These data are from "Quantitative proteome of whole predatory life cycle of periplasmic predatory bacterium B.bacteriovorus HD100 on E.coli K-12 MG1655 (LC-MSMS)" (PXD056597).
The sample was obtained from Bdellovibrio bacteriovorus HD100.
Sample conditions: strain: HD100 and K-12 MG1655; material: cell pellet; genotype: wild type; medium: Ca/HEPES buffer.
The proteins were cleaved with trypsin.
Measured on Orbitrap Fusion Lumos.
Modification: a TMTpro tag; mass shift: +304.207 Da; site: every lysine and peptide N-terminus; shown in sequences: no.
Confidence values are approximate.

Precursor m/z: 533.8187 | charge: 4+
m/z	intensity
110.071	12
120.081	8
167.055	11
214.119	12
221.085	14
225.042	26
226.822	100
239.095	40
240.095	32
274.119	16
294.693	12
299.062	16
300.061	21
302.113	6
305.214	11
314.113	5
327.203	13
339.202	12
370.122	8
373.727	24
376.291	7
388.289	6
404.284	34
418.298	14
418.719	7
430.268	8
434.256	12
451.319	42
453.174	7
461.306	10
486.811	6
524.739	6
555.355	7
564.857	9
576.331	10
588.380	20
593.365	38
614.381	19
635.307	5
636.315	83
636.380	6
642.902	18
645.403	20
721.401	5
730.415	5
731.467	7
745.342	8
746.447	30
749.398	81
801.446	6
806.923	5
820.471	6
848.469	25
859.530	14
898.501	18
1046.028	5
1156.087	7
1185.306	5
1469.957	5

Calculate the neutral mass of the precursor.
Applying (m/z − 1.00728) × 4 yields 2131.246 Da.

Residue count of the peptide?
Length: 15 residues.

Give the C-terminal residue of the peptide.
Lysine, written K.

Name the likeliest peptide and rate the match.
ESDLVVGGVLITGHK, 0.99

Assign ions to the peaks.
imm(H) = 110.07, int. VGG = 214.12, y2++ = 294.69, intact tag = 305.21, int. GGVL = 327.20, y4++ = 373.73, y5++ = 430.27, b1 = 434.26, y1 = 451.32, y6++ = 486.81, y8++ = 564.86, y2 = 588.38, y9++ = 593.37, b3 = 636.32, y10++ = 642.90, y3 = 645.40, a4 = 721.40, y4 = 746.45, b4 = 749.40, a5 = 820.47, b5 = 848.47, y5 = 859.53

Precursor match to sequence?
The error is -1.9 ppm relative to the theoretical m/z of 533.8197.